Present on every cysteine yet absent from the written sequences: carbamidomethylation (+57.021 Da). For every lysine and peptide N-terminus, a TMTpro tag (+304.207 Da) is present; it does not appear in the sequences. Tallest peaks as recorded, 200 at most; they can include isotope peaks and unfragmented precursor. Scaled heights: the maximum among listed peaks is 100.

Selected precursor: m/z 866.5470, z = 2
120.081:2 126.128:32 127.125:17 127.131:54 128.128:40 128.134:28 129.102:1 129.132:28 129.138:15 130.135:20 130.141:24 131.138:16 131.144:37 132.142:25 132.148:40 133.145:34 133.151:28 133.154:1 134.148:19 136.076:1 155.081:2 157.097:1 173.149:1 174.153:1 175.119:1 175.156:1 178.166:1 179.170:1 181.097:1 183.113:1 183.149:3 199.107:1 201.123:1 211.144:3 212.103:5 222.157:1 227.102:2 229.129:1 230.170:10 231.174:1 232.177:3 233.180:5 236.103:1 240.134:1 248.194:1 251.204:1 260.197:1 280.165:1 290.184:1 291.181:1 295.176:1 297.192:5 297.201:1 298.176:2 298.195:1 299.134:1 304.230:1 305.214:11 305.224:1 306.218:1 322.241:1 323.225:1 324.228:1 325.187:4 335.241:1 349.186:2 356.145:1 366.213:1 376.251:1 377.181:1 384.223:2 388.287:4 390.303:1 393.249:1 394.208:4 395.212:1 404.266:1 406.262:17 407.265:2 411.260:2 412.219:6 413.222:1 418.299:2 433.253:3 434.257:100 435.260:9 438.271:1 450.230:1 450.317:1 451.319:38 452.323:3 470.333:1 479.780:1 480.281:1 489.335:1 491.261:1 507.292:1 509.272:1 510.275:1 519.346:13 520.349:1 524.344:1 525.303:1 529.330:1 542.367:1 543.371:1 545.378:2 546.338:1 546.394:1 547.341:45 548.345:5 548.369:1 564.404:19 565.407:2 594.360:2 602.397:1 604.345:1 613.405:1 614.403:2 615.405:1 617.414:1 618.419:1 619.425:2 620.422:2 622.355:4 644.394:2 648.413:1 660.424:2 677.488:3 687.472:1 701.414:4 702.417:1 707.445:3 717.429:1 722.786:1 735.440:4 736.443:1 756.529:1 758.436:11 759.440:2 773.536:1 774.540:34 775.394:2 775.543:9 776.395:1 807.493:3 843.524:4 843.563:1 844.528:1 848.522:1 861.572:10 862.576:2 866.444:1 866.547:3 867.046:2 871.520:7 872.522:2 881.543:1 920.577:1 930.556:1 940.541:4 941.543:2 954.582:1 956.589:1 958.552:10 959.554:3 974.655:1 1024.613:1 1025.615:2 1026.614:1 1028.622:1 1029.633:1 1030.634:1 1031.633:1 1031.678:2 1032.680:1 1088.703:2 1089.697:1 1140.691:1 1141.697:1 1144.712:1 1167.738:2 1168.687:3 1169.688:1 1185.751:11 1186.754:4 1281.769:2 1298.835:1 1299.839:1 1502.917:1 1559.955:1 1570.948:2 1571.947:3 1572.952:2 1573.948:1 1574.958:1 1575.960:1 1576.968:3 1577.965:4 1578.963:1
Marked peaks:
451.319  y1
564.404  y2
677.488  y3
774.540  y4
861.572  y5
974.655  y6
1031.678  y7
1088.703  y8
1185.751  y9
1298.835  y10
434.257  b1
547.341  b2
644.394  b3
701.414  b4
758.436  b5
871.520  b6
958.552  b7
1168.687  b9
1281.769  b10
546.394  y2-H2O
756.529  y4-H2O
843.563  y5-H2O
1167.738  y9-H2O
529.330  b2-H2O
940.541  b7-H2O
406.262  a1
519.346  a2
843.524  a6
930.556  a7
1140.691  a9
866.547  p++
155.081  PG internal
183.113  LS-H2O internal
183.149  LP-CO internal
201.123  LS internal
211.144  LP internal
212.103  PGG internal
280.165  LSP-H2O internal
298.176  LSP internal
324.228  PLL internal
325.187  LPGG internal
411.260  LSPL internal
412.219  PGGLS internal
509.272  PGGLSP internal
305.214  tag ion
126.128  reporter
127.125  reporter
127.131  reporter
128.128  reporter
128.134  reporter
129.132  reporter
129.138  reporter
130.135  reporter
130.141  reporter
131.138  reporter
131.144  reporter
132.142  reporter
132.148  reporter
133.145  reporter
133.151  reporter
133.154  reporter
134.148  reporter
306.218  tag ion isotope
407.265  a1 isotope
413.222  PGGLS internal isotope
435.260  b1 isotope
452.323  y1 isotope
510.275  PGGLSP internal isotope
520.349  a2 isotope
548.345  b2 isotope
565.407  y2 isotope
702.417  b4 isotope
759.440  b5 isotope
775.543  y4 isotope
844.528  a6 isotope
862.576  y5 isotope
867.046  p++ isotope
872.522  b6 isotope
941.543  b7-H2O isotope
959.554  b7 isotope
1032.680  y7 isotope
1089.697  y8 isotope
1141.697  a9 isotope
1169.688  b9 isotope
1186.754  y9 isotope
1299.839  y10 isotope
Assignment: ELPGGLSPLLK (99%)
PTMs: only the fixed ones | Elemental formula: C68[13C]14H140N14[15N]4O21 | Calculated monoisotopic mass: 1731.0792 Da | Bonds covered: 10 of 10 | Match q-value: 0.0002 | Source protein: Cdc42 effector protein 2 (Cdc42ep2, Q5PQP4) | Protein positions: 95-105 | Species: Rattus norvegicus | Residues whose order the peaks leave open: none

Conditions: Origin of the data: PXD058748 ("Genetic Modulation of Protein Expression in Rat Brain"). The sample comes from Rattus norvegicus. Sample details: material: whole brain. The sample was digested using trypsin. Fragmentation was carried out by HCD, with Orbitrap Fusion as the instrument.